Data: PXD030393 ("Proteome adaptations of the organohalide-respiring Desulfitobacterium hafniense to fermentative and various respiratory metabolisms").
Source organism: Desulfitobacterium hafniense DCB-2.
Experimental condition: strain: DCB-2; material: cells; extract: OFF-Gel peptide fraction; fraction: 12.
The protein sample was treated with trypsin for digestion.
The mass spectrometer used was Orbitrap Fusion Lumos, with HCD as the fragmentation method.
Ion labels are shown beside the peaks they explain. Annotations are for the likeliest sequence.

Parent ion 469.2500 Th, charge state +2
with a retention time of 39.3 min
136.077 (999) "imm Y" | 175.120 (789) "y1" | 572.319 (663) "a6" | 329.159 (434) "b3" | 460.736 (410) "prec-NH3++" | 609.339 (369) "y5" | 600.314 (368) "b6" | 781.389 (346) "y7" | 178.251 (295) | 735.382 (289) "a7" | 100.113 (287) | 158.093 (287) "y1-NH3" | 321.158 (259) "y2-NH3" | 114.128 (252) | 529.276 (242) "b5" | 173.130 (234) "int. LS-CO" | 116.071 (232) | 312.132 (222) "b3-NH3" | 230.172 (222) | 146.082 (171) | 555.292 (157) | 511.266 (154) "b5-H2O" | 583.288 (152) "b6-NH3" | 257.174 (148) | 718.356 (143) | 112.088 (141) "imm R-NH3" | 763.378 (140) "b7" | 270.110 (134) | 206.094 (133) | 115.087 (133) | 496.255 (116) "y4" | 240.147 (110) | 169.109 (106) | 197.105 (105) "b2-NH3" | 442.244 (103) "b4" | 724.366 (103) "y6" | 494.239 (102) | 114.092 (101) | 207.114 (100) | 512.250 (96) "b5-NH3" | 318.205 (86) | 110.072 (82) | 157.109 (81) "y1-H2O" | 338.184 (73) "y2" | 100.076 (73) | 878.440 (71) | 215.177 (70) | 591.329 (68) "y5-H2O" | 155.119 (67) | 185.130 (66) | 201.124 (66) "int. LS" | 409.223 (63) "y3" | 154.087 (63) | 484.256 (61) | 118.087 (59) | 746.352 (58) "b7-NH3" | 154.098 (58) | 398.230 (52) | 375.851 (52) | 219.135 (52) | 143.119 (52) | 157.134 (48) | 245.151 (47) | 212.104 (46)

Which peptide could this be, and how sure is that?
RGDLSAYR
Assignment confidence: high, 99%

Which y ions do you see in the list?
y1, y2, y3, y4, y5, y6 and y7.